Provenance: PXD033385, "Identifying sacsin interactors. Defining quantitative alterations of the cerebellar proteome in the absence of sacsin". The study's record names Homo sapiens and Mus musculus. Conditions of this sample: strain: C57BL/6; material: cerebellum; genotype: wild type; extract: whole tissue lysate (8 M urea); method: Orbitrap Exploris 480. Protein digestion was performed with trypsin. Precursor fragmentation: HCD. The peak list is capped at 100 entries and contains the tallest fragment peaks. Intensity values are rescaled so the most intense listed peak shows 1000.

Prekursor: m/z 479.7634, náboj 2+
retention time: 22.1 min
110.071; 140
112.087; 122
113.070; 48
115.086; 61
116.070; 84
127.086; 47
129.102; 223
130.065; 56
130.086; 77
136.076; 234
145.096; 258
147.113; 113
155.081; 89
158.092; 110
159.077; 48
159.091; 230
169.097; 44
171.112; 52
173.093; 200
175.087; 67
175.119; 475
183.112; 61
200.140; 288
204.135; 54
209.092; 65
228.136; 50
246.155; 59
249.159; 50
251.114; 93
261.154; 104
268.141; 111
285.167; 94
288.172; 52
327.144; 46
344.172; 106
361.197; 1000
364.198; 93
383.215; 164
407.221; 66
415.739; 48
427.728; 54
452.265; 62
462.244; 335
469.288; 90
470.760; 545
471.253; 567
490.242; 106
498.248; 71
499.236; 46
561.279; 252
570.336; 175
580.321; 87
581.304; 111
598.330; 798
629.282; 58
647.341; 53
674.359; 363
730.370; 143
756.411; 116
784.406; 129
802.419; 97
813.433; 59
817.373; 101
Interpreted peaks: y1 +R at 175.119, y2 +W at 361.197, y3 +E at 490.242, y4 +A at 561.279, y5 +L at 674.359, y6++ +R at 415.739, b2 +QR at 285.167, b4 +LA at 469.288, b5 +E at 598.330, b6 +W at 784.406, y1-NH3 at 158.092, y2-NH3 at 344.172, y6-NH3 at 813.433, y6-NH3++ at 407.221, b2-NH3 at 268.141, b4-NH3 at 452.265, b5-H2O at 580.321, b5-NH3 at 581.304, a5 at 570.336, a6 at 756.411, p-H2O++ at 470.760, p-NH3++ at 471.253, immonium R-NH3 at 112.087, immonium W at 159.091
Peptide call: QRLAEWR, 0.99
Modified residues: none
Matched intensity: 59%
Bonds covered: 6 of 6
Protein: Homeodomain-only protein (Hopx, Q8R1H0)
Residues: 53-59
Precursor neutral mass: 957.512 Da